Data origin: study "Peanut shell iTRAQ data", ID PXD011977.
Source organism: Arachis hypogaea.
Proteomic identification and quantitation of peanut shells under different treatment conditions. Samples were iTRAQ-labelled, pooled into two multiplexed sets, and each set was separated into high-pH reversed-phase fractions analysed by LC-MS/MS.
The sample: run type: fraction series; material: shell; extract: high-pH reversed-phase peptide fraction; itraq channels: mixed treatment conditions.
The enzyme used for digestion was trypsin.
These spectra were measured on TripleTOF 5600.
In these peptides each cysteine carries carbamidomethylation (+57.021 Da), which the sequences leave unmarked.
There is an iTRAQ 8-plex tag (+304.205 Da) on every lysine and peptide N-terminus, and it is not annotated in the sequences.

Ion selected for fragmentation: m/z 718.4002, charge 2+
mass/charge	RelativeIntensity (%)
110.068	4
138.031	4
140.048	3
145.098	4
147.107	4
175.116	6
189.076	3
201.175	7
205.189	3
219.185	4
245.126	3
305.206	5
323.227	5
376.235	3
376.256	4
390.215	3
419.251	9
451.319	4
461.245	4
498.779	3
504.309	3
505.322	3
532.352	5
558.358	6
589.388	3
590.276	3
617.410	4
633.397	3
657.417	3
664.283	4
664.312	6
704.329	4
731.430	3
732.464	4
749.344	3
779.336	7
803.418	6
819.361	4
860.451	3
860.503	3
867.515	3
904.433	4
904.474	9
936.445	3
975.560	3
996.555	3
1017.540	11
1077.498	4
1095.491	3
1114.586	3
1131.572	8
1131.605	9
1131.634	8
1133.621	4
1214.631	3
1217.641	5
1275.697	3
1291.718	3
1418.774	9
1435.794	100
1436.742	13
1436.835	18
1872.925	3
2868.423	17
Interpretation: NITVNEAQSR (90%)
PTMs: only the fixed ones; Molecular formula: C52[13C]7H102N19[15N]O21; Error: +8.7 ppm; Explained intensity: 12%; Cleavages seen: 7 of 9; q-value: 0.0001
Explained peaks: [(175.12, "y1"), (390.22, "y3"), (461.25, "y4"), (704.33, "y6"), (904.43, "y8"), (1017.54, "y9"), (419.25, "b1"), (633.40, "b3"), (732.46, "b4"), (975.56, "b6"), (245.13, "y2-17")]